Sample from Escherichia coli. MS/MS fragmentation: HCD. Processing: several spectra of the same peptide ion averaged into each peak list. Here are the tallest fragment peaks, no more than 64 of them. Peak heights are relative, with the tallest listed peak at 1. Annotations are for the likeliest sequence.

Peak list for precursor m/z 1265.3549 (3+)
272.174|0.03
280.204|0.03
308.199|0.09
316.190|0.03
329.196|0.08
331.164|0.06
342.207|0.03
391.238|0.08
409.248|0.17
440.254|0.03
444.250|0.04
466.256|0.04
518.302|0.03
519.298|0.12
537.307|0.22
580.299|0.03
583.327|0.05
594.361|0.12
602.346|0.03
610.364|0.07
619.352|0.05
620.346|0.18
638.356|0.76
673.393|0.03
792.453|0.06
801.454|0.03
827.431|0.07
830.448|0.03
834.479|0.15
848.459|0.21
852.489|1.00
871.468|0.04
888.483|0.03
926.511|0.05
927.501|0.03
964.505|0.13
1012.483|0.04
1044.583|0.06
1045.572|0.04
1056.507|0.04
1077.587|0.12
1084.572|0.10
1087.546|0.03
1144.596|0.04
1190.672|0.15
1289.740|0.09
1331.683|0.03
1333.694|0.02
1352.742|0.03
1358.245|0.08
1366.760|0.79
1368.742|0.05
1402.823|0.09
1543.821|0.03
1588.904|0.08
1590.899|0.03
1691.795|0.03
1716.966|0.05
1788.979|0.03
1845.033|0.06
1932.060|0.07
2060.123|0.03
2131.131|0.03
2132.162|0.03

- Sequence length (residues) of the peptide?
  The peptide has 35 residues.

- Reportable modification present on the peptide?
  No, none to report.

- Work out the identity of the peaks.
  272.174 y2
329.196 y3
342.207 int(VLE)
466.256 y4
580.299 y5
792.453 y7
964.505 y9
1077.587 y10
1190.672 y11
1289.740 y12
1358.245 y25-NH3++
1366.760 y25++
1402.823 y13
1588.904 y14
1716.966 y15
1845.033 y17
1932.060 y18
2060.123 y19

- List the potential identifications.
  IHGSLPATERVLELFAQSGAQWLVILGDVLNHGPR (confidence 99%)

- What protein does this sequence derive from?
  Phosphodiesterase YfcE (yfcE, P67095), residues 10 to 44.

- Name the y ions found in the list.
  y2, y3, y4, y5, y7, y9, y10, y11, y12, y13, y14, y15, y17, y18, y19 and y25.

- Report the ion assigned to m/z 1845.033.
  Ion: y17. m/z: 1845.033. Corresponds to the last 17 residues (GAQWLVILGDVLNHGPR), charge 1+.